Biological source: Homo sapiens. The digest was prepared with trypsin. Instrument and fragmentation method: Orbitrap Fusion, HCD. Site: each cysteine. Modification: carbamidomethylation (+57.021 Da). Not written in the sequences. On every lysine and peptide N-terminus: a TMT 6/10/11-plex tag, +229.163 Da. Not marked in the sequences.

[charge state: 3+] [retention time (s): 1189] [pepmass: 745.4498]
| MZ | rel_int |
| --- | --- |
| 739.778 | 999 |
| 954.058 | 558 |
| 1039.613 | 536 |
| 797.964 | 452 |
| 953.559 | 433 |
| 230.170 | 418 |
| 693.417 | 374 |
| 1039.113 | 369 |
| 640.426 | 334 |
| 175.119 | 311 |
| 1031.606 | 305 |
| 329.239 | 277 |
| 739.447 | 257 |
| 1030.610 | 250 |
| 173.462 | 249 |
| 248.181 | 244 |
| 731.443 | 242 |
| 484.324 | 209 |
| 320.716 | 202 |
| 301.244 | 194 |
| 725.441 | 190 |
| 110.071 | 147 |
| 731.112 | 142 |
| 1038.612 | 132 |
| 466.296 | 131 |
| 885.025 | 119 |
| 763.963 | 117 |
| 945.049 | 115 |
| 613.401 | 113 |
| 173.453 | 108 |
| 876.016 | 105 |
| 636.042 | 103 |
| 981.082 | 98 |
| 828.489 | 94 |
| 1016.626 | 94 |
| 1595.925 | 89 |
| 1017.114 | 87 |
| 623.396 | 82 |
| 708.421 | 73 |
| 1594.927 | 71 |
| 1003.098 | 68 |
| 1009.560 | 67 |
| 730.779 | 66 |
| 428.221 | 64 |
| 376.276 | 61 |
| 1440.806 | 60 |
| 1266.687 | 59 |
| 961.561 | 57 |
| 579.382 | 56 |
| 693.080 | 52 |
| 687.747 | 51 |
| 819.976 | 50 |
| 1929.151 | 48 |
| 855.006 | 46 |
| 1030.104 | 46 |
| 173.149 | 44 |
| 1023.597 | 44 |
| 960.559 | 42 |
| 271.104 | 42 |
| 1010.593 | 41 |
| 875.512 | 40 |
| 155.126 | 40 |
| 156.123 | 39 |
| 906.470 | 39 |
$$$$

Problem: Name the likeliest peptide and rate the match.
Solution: VHLETAEKLDRPLVR (confidence 0.99)

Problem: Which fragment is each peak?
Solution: 175.119 = y1 +R, 484.324 = y4 +PLV, 640.426 = y5 +R, 320.716 = y5^2, 613.401 = y8^2 +KLD, 763.963 = y11^2 +TAE, 828.489 = y12^2 +E, 885.025 = y13^2 +L, 953.559 = y14^2 +H, 636.042 = y14^3, 329.239 = b1 +V, 466.296 = b2 +H, 579.382 = b3 +L, 708.421 = b4 +E, 1009.560 = b7 +TAE, 1594.927 = b10 +KLD, 797.964 = b10^2, 876.016 = b11^2 +R, 981.082 = b13^2 +PL, 1030.610 = b14^2 +V, 623.396 = y5-NH3, 819.976 = y12-NH3^2, 945.049 = y14-NH3^2, 731.443 = b9-H2O^2, 301.244 = a1, 739.447 = precursor-H2O^3, 739.778 = precursor-NH3^3, 110.071 = imm. H, 230.170 = whole tag, 954.058 = y14^2 iso1, 1595.925 = b10 iso1